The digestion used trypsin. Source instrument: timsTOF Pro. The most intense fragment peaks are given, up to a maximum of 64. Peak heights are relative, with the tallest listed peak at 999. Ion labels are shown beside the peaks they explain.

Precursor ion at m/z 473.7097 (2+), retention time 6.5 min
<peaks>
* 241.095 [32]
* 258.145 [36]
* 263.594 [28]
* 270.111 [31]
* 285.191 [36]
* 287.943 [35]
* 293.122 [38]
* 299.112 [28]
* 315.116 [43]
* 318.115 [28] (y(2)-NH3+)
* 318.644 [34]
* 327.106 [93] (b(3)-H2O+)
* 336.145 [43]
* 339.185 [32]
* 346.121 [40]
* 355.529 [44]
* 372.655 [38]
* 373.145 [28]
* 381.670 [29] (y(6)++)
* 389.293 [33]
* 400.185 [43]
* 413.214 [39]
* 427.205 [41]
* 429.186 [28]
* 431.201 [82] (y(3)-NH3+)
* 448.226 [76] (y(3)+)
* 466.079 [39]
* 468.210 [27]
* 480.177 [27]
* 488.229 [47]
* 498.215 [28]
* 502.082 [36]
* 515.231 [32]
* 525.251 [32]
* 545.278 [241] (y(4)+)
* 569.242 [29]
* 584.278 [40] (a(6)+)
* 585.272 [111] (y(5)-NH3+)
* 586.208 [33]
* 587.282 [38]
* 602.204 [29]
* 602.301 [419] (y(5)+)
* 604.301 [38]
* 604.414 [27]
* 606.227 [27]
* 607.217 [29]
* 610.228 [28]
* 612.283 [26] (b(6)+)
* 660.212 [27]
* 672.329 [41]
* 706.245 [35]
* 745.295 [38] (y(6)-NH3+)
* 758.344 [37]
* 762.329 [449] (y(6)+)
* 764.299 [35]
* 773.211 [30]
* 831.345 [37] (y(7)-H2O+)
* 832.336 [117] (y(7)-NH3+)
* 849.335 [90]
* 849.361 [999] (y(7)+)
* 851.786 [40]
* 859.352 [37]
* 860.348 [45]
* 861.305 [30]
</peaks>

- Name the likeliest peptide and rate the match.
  {"PSC[Carbamidomethyl]GPLC[Carbamidomethyl]R": 0.99}